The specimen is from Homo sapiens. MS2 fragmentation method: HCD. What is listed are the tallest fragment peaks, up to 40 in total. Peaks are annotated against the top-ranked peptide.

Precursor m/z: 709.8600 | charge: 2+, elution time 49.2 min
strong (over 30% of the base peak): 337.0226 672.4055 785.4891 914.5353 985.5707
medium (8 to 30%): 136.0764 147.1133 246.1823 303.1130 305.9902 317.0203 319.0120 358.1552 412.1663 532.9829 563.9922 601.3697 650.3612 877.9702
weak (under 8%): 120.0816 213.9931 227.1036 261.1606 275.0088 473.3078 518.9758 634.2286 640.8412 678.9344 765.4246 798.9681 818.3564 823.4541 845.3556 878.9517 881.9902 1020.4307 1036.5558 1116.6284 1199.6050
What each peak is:
147.1133 y1
246.1823 y2
473.3078 y4
601.3697 y5
672.4055 y6
785.4891 y7
914.5353 y8
985.5707 y9
303.1130 b3
634.2286 b6
818.3564 b8
Best match: GMNMAELAQQVVK
Posterior probability: 0.99
Explained intensity: 45% | From protein: Transcription factor EB (TFEB, P19484) | Location: 335-347 | Neutral mass: 1417.705 Da | Residues the ladder does not order: G1-N3, Q10-V11